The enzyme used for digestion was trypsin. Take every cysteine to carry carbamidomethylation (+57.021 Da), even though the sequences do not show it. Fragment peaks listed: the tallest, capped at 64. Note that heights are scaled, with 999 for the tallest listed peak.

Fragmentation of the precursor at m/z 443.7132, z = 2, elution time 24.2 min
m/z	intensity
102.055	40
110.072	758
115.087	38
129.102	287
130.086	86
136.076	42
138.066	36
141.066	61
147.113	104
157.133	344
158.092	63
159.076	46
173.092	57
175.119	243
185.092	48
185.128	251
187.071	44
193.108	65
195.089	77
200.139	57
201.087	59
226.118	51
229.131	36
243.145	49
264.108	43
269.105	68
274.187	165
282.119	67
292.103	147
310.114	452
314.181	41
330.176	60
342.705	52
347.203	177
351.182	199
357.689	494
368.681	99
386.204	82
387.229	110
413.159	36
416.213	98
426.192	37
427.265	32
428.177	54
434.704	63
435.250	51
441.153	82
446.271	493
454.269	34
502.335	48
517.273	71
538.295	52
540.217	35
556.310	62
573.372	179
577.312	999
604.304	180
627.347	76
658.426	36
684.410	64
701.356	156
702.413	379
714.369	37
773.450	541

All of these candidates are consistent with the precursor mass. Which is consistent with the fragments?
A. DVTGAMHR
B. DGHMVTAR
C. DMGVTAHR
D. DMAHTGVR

Option B, DGHMVTAR. Matched ions (b and y): 2 for A, 10 for B, 2 for C and 3 for D.

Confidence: almost certain, 99%
Peaks accounted for: {"175.119": "y1", "347.203": "y3", "446.271": "y4", "577.312": "y5", "714.369": "y6", "357.689": "y6 2+", "386.204": "y7 2+", "310.114": "b3", "441.153": "b4", "540.217": "b5", "158.092": "y1-NH3", "229.131": "y2-NH3", "330.176": "y3-NH3", "292.103": "b3-H2O", "282.119": "a3", "413.159": "a4", "434.704": "precursor-H2O 2+", "173.092": "internal TA", "195.089": "internal GH", "269.105": "internal HM", "110.072": "immonium H"}